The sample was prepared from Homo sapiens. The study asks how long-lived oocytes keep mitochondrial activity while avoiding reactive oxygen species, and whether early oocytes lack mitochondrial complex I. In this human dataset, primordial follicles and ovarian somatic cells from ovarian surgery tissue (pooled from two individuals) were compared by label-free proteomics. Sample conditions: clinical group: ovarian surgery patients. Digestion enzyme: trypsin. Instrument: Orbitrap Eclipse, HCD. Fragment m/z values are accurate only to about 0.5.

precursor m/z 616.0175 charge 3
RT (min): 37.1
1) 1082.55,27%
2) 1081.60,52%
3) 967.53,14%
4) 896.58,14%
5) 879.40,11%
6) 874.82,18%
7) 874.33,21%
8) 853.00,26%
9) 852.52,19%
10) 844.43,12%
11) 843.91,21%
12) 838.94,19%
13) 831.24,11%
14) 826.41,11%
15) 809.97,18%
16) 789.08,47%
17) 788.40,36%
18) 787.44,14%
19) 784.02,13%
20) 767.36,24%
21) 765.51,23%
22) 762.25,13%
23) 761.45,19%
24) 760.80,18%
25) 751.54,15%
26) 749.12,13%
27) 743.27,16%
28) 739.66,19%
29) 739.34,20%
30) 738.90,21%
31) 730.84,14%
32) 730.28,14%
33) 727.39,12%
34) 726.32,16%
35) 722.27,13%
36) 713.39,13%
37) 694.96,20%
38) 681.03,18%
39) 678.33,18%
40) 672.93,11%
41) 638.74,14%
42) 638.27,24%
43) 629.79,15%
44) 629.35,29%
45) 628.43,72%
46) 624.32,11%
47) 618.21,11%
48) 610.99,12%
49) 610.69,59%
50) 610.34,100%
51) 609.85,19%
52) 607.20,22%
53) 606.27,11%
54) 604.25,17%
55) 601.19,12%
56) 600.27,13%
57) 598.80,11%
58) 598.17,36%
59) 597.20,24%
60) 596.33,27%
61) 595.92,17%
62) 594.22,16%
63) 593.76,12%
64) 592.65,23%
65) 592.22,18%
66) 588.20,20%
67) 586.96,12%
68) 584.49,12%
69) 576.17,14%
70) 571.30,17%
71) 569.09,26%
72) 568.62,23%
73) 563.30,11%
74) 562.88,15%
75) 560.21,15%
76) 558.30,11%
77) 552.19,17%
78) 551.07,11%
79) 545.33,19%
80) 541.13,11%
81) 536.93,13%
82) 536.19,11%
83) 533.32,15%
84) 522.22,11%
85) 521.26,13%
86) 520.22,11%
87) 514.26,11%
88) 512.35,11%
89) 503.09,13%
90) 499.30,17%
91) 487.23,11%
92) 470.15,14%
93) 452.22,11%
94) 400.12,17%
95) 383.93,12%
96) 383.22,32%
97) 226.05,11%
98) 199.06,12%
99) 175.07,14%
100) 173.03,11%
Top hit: AAQVQRLEANHGLLVAR, secure, 99%
Theoretical neutral mass: 1845.0333 Da
Share of listed intensity explained: 24%
Protein: Caveolae-associated protein 3 (CAVIN3, Q969G5)
Protein positions: 103-119
Taxon: Homo sapiens
Neutral mass: 1845.031 Da
Matched peaks:
175.07	y1
383.22	y7++
571.30	y5
609.85	b11++
628.43	y6
629.35	y6 isotope
694.96	b13++
738.90	y13++
751.54	b14++
765.51	y7
767.36	b7
788.40	y14++
852.52	y15++
896.58	b8
967.53	b9
1081.60	b10
1082.55	b10 isotope